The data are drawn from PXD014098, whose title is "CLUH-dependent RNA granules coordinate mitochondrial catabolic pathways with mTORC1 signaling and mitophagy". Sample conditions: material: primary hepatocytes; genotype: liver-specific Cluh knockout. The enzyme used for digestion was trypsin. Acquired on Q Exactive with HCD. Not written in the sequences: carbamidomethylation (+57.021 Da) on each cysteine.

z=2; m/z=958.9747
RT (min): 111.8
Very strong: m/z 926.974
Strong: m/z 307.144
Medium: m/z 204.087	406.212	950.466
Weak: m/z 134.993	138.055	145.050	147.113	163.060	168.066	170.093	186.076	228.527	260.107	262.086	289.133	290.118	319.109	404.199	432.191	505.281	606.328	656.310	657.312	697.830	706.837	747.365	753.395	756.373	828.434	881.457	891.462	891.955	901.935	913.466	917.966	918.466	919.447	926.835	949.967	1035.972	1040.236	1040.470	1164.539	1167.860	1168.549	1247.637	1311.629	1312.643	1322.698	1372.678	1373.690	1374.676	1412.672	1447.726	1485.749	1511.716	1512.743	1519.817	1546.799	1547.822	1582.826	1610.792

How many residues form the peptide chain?
Peptide length = 17 residues.

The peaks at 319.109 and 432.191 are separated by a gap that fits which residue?
The distance between the peaks is 113.082, which fits the residue mass of leucine or isoleucine (L/I), 113.084.

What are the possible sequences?
1. NM[Oxidation]GLYGERVGAFTVVCK	very high

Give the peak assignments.
precursor-CH4SO++ 926.974, y2 307.144, y3 406.212, precursor-NH3++ 950.466, b15 1610.792, b15-CH4SO 1546.799, b13-H2O++ 697.830, b14 1511.716, b13++ 706.837, y1 147.113, b2 262.086, y4 505.281, b14-H2O++ 747.365, y12 1322.698, b4 432.191, b14-CH4SO 1447.726, y5 606.328, y13 1485.749, b13 1412.672, b14++ 756.373, y2-H2O 289.133, y15++ 828.434, y8 881.457, precursor-H2O++ 949.967, b3 319.109, b11 1164.539, VC internal 260.107, y16++ 901.935, b12 M+1 1312.643, y11-H2O 1247.637, y6 753.395, b12 1311.629, y2-NH3 290.118, a4 404.199, b12++ 656.310

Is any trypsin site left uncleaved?
1; cleavage was missed after R8.

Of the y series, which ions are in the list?
y1, y2, y3, y4, y5, y6, y8, y12, y13, y15 and y16.